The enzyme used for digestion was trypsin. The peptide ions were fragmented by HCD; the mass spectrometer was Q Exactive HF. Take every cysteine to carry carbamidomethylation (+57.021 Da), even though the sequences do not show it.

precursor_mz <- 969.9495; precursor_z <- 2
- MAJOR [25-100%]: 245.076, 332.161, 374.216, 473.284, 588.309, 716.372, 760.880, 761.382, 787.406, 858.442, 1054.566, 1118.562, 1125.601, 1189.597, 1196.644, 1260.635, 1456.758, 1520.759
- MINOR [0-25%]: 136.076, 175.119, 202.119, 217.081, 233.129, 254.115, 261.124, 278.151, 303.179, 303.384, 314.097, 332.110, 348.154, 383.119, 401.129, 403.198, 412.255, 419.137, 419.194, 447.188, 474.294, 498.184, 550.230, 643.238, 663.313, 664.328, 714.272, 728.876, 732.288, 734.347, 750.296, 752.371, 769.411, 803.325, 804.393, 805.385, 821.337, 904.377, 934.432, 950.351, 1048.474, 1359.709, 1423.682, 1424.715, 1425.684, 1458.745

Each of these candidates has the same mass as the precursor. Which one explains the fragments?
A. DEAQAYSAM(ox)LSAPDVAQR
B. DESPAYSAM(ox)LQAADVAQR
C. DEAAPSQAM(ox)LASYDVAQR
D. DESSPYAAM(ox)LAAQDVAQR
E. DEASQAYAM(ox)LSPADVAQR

Selected: D, DESSPYAAM(ox)LAAQDVAQR. b and y ions that find a matching peak: 6 for A, 13 for B, 6 for C, 20 for D and 6 for E.

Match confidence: very strong, 99%
Marked peaks: y1 175.119 | y2 303.179 | y3 374.216 | y4 473.284 | y5 588.309 | y6 716.372 | y7 787.406 | y8 858.442 | y10 1118.562 | y11 1189.597 | y12 1260.635 | y13 1423.682 | y14 1520.759 | y14^2 760.880 | y15^2 804.393 | b2 245.076 | b3 332.110 | b4 419.137 | b7 750.296 | b8 821.337 | y10-CH4SO 1054.566 | y11-CH4SO 1125.601 | y12-CH4SO 1196.644 | y13-CH4SO 1359.709 | y14-CH4SO 1456.758 | y14-CH4SO^2 728.876 | y14-NH3^2 752.371 | b3-H2O 314.097 | b4-H2O 401.129 | b5-H2O 498.184 | b7-H2O 732.288 | b8-H2O 803.325 | b9-H2O 950.351 | a2 217.081 | int. PY-CO 233.129 | int. PY 261.124 | int. PYA 332.161 | int. SPY 348.154 | int. PYAA 403.198 | int. SPYA 419.194 | int. PYAAM(ox) 550.230 | int. PYAAM(ox)L 663.313 | imm(Y) 136.076 | y14^2 M+1 761.382